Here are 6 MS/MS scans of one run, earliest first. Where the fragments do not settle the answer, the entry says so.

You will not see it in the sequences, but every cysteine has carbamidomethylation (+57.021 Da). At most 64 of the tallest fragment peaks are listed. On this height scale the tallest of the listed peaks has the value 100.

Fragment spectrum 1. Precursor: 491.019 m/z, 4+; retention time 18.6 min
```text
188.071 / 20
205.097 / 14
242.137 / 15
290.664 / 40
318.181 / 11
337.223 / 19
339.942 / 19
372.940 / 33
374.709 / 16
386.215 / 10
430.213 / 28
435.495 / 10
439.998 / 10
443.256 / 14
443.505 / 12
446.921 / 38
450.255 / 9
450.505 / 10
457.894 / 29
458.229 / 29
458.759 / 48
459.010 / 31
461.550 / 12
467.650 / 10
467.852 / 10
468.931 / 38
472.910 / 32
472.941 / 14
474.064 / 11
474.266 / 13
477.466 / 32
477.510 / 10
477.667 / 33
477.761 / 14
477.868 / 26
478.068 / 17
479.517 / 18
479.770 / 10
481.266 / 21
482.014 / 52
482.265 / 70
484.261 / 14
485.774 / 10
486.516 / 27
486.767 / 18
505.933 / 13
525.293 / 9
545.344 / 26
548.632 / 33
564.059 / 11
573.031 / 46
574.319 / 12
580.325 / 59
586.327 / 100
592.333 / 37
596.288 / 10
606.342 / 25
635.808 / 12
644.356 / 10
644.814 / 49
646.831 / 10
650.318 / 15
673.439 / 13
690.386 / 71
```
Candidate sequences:
1. ERAAREAKSSSDKVKLW: highly likely
Annotated peaks:
| m/z | ion |
|---|---|
| 205.097 | y1+ |
| 318.181 | y2+ |
| 545.344 | y4+ |
| 673.439 | y5+ |
| 337.223 | y5++ |
| 458.759 | y16++++ |
| 644.814 | b12++ |
| 430.213 | b12+++ |
| 472.910 | b13+++ |
| 505.933 | b14+++ |
| 548.632 | b15+++ |
| 586.327 | b16+++ |
| 580.325 | y10-H2O++ |
| 635.808 | b12-H2O++ |
| 486.516 | p-H2O++++ |
| 486.767 | p-NH3++++ |
| 459.010 | y16++++ iso1 |

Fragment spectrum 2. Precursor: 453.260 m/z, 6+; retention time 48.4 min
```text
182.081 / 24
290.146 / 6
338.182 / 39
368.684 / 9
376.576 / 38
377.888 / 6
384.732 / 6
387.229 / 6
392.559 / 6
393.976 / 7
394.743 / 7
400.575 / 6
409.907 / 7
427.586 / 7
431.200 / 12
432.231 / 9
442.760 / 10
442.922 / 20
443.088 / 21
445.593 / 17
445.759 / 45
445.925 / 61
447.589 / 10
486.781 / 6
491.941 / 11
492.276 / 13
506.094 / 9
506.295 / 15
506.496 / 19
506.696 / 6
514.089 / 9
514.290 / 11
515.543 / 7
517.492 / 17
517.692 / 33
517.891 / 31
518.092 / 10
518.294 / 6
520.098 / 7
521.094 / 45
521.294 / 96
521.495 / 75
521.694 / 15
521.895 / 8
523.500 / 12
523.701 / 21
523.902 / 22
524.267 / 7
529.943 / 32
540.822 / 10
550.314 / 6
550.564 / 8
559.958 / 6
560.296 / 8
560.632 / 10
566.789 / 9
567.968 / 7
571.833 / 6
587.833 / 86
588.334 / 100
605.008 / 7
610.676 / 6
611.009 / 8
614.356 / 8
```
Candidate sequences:
1. TSKNVKNLEKVCADLIKGAKEKQL: about even
Annotated peaks:
| m/z | ion |
|---|---|
| 387.229 | y7++ |
| 376.576 | y10+++ |
| 491.941 | y13+++ |
| 610.676 | y16+++ |
| 571.833 | b10++ |
| 529.943 | b14+++ |
| 442.760 | y8-NH3++ |
| 492.276 | y13+++ iso1 |
| 611.009 | y16+++ iso1 |

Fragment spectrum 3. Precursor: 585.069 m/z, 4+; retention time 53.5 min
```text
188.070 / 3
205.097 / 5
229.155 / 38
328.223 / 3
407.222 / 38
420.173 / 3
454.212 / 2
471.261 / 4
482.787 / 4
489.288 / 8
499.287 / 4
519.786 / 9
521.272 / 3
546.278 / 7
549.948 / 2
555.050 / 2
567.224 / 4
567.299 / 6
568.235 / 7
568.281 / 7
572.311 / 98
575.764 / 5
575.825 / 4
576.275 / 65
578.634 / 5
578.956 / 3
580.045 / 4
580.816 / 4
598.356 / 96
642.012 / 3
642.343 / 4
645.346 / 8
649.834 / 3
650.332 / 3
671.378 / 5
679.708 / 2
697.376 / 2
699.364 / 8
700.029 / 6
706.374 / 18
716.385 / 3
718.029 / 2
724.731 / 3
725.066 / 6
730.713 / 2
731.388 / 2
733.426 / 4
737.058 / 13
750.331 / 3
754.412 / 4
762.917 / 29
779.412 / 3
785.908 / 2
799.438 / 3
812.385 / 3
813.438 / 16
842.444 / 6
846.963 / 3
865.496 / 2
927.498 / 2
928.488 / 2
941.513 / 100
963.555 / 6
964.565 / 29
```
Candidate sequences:
1. KLGDAPATATKEDLLPAVSRHF: almost certain
Annotated peaks:
| m/z | ion |
|---|---|
| 546.278 | y4+ |
| 645.346 | y5+ |
| 716.385 | y6+ |
| 813.438 | y7+ |
| 407.222 | y7++ |
| 642.343 | y11++ |
| 642.012 | y18+++ |
| 699.364 | y20+++ |
| 737.058 | y21+++ |
| 754.412 | b8+ |
| 649.834 | b13++ |
| 706.374 | b14++ |
| 762.917 | b15++ |
| 846.963 | b17++ |
| 724.731 | b21+++ |
| 697.376 | b14-H2O++ |
| 580.816 | p-NH3++++ |
| 650.332 | b13++ iso1 |
| 725.066 | b21+++ iso1 |

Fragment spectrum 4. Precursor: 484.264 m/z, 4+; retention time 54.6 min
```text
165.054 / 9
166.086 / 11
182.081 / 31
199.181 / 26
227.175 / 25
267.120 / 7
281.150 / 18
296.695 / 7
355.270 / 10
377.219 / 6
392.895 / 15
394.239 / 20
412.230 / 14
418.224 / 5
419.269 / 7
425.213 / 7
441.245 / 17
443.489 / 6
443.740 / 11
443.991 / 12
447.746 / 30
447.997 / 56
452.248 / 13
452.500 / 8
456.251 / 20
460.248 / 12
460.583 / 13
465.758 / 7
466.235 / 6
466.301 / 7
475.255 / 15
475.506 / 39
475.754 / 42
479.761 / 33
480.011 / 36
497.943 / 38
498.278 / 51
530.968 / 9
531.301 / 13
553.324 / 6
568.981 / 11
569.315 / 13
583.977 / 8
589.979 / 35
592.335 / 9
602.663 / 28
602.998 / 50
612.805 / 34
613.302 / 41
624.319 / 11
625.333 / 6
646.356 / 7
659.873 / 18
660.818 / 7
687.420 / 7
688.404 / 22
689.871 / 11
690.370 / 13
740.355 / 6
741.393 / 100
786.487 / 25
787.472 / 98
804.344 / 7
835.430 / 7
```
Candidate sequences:
1. GATNVLSDAEVREGIKKF: almost certain
Annotated peaks:
| m/z | ion |
|---|---|
| 166.086 | y1+ |
| 296.695 | y5++ |
| 553.324 | y9++ |
| 392.895 | y10+++ |
| 646.356 | y11++ |
| 689.871 | y12++ |
| 460.248 | y12+++ |
| 497.943 | y13+++ |
| 530.968 | y14+++ |
| 568.981 | y15+++ |
| 602.663 | y16+++ |
| 452.248 | y16++++ |
| 425.213 | b5-H2O+ |
| 625.333 | b7-H2O+ |
| 740.355 | b8-H2O+ |
| 479.761 | p-H2O++++ |
| 480.011 | p-NH3++++ |
| 452.500 | y16++++ iso1 |
| 460.583 | y12+++ iso1 |
| 498.278 | y13+++ iso1 |
| 531.301 | y14+++ iso1 |
| 569.315 | y15+++ iso1 |
| 602.998 | y16+++ iso1 |
| 690.370 | y12++ iso1 |

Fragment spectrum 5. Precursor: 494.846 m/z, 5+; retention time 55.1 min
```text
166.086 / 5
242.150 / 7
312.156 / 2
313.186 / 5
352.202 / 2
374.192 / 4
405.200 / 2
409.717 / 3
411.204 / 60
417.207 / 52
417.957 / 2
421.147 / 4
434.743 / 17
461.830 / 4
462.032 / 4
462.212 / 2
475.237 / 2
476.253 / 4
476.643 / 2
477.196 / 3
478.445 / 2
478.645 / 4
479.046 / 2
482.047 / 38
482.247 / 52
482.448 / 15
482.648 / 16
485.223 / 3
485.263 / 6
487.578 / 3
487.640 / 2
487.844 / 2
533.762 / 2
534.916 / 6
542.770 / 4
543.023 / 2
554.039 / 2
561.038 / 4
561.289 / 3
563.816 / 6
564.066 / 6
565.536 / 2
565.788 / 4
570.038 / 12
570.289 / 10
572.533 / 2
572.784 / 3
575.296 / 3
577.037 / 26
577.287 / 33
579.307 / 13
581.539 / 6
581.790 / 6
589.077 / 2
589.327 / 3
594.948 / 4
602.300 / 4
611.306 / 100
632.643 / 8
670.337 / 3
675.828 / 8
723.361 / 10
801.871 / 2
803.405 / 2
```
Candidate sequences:
1. RM(ox)GTLIDRFDEHDGPVRGVHF: highly likely
Annotated peaks:
| m/z | ion |
|---|---|
| 166.086 | y1+ |
| 434.743 | y8++ |
| 374.192 | y10+++ |
| 417.207 | y11+++ |
| 594.948 | y15+++ |
| 632.643 | y16+++ |
| 670.337 | y17+++ |
| 462.212 | b4+ |
| 575.296 | b5+ |
| 803.405 | b7+ |
| 611.306 | b10++ |
| 675.828 | b11++ |
| 801.871 | b13++ |
| 534.916 | b13+++ |
| 723.361 | b19+++ |
| 602.300 | b10-H2O++ |
| 482.047 | p-CH4SO^5 |
| 482.247 | p-CH4SO^5 iso1 |
| 482.448 | p-CH4SO^5 iso2 |
| 482.648 | p-CH4SO^5 iso3 |

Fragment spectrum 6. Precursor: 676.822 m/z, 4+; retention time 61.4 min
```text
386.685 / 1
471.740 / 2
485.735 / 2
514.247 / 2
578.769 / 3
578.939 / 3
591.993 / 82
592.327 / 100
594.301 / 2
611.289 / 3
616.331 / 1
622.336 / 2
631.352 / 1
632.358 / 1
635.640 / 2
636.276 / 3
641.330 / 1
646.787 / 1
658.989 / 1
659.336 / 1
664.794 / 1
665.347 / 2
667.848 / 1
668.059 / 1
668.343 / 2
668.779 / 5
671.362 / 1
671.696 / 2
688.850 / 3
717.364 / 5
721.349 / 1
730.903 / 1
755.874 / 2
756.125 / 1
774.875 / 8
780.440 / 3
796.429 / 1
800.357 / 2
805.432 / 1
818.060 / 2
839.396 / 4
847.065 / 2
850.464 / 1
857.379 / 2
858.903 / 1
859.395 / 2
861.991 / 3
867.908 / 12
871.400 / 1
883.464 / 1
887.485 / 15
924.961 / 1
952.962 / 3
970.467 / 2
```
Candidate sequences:
1. VM(ox)THDSIGLGEDGPTHQPIEHLASF: highly likely
Annotated peaks:
| m/z | ion |
|---|---|
| 688.850 | y12++ |
| 717.364 | y13++ |
| 774.875 | y14++ |
| 839.396 | y15++ |
| 867.908 | y16++ |
| 578.939 | y16+++ |
| 952.962 | y18++ |
| 635.640 | y18+++ |
| 800.357 | b7+ |
| 857.379 | b8+ |
| 970.467 | b9+ |
| 485.735 | b9++ |
| 514.247 | b10++ |
| 578.769 | b11++ |
| 636.276 | b12++ |
| 664.794 | b13++ |
| 818.060 | b23+++ |
| 847.065 | b24+++ |
| 858.903 | y16-H2O++ |
| 859.395 | y16-NH3++ |

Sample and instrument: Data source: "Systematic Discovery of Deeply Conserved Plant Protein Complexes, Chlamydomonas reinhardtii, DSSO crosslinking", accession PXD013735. Organism: Chlamydomonas reinhardtii. Co-fractionation and crosslinking mass spectrometry to discover conserved protein complexes in Chlamydomonas reinhardtii. A native cell extract was separated by size exclusion chromatography. Each fraction was crosslinked with DSSO and digested with trypsin or chymotrypsin, and each digest was run twice. Digestion protease: chymotrypsin. Peptides were fragmented with CID and the spectra were recorded on Orbitrap Fusion Lumos.